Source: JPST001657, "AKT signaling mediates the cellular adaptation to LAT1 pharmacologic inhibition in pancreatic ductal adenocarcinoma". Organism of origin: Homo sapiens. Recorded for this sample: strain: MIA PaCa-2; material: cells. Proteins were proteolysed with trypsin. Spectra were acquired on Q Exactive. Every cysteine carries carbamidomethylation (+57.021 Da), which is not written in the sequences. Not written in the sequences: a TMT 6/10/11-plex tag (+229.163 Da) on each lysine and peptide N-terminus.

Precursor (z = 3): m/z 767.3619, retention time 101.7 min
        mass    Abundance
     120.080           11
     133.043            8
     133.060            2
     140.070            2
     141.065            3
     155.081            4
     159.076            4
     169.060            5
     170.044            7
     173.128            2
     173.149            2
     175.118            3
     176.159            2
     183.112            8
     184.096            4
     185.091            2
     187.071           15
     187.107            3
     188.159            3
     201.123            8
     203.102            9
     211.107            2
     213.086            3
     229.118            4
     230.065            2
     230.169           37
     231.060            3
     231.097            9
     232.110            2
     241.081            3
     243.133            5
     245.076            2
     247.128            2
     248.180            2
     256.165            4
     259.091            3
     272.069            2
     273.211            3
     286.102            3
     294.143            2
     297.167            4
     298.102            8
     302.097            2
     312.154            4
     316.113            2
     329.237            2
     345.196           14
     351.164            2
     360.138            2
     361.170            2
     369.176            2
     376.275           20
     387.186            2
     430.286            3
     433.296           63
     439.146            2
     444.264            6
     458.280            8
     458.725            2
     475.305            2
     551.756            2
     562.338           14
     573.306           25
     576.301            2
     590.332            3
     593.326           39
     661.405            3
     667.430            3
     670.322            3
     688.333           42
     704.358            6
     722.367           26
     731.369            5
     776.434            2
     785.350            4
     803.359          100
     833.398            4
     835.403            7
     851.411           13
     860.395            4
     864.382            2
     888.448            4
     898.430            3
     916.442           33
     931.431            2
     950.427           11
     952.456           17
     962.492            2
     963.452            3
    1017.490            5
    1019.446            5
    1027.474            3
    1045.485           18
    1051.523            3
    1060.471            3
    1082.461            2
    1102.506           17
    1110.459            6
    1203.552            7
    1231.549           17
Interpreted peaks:
y1 +K 376.275
y2 +G 433.296
y3 +E 562.338
y4 +V 661.405
y5 +D 776.434
y7 +AD 962.492
y13(2+) 864.382
b1 +V 329.237
b2 +D 444.264
b3 +E 573.306
b4 +N[Deamidated] 688.333
b5 +F 835.403
b6 +D 950.427
b7 +C 1110.459
b4-H2O 670.322
a7 1082.461
internal EAD-H2O 298.102
internal ADD 302.097
internal EAD 316.113
imm. F 120.080
imm. C(cam) 133.043
whole tag 230.169
Peptide: VDEN[Deamidated]FDCVEADDVEGK
Confidence: confident
Mods: deamidation on N4 | Chemical formula: C91[13C]8H152N20[15N]2O38S | Monoisotopic mass: 2299.0568 Da | Error: +3.1 ppm | Matched intensity: 34% | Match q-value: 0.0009 | Protein match: Histone acetyltransferase type B catalytic subunit (HAT1, O14929) | Position in protein: 95-110